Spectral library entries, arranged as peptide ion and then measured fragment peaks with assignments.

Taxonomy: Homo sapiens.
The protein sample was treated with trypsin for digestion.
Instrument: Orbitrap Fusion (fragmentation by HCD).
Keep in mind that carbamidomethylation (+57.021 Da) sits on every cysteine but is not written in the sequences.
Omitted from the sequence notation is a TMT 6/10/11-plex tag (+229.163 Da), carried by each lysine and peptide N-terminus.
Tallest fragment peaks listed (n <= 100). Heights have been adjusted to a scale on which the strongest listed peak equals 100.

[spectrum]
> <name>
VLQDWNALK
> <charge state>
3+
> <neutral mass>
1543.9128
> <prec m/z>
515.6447
ProductMz;Relative intensity;assignment
123.9893;3;
132.0804;9;
143.1173;4;
157.1339;3;
158.0926;5;int. NA-CO
159.0914;93;Imm-W
167.8011;3;
169.1333;8;
170.0600;4;
173.1879;3;
185.0919;5;
186.0874;4;int. NA
186.4575;3;
187.0861;10;
197.1279;6;
213.0858;25;
226.2623;20;
230.1693;44;tag ion
242.1504;5;int. LQ
244.4867;3;
246.1449;4;
265.1517;4;
274.1161;4;
284.1023;9;
301.1314;3;
301.2423;13;a1
326.1711;14;
329.2376;32;b1
369.2108;6;
376.2747;100;y1
397.2079;8;
409.1709;3;
413.7376;6;
422.2504;5;y5-NH3(2+)
442.3215;29;b2
443.3195;5;
459.3483;7;
489.3583;57;y2
491.2796;12;
492.2770;4;
508.3059;9;
517.2657;3;
534.3431;20;
542.3914;4;
547.2910;14;
560.3952;26;y3
570.3787;23;b3
591.3469;9;
603.4015;9;
613.4255;5;
618.4025;8;
619.3339;29;
620.3447;7;
633.4163;11;
657.4027;7;
658.4254;3;
660.3760;11;
668.3844;7;b4-NH3
674.4348;14;y4
684.4042;4;
685.4059;79;b4
704.4410;12;
717.4679;6;
732.4171;4;
773.4635;4;
814.5222;11;
830.4863;12;
843.4937;4;y5-NH3
856.4771;4;
871.4939;4;
932.5729;4;
985.5358;4;b6
1391.3922;3;
1409.7505;3;
Reliability: confident, 99%